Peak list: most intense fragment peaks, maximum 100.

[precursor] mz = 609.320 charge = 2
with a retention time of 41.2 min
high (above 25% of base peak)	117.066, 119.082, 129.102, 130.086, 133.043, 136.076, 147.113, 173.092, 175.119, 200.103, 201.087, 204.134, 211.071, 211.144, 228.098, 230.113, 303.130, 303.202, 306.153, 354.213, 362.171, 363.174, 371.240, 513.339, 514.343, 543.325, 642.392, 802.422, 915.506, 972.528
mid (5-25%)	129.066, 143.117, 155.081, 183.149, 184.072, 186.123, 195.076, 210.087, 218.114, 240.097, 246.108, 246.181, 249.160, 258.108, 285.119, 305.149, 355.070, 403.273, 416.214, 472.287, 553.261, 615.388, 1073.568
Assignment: [+57.0215]-STGLC[+57.0215]VATPVR
Confidence: highly likely
Competing matches: -
Elemental formula: C50H88N16O17S
Matched intensity: 45%
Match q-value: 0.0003
Stretches of unproven order: P9-V10
Assigned peaks:
| m/z | ion |
|---|---|
| 972.528 | y9 |
| 802.422 | y7 |
| 543.325 | y5 |
| 228.098 | b2-H2O |
| 175.119 | y1 |
| 642.392 | y6 |
| 303.130 | b3 |
| 173.092 | int. AT |
| 354.213 | y3-NH3 |
| 117.066 | a1 |
| 371.240 | y3 |
| 133.043 | imm C(cam) |
| 915.506 | y8 |
| 246.108 | b2 |
| 472.287 | y4 |
| 285.119 | b3-H2O |
| 155.081 | int. AT-H2O |
| 1073.568 | y10 |
| 218.114 | a2 |
| 416.214 | b4 |

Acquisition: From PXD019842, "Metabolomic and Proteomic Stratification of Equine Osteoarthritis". Derived from Equus caballus. Experimental condition: material: synovial fluid; extract: ProteoMiner depleted. Proteolysis was carried out with trypsin. What were the spectra measured on? Q Exactive.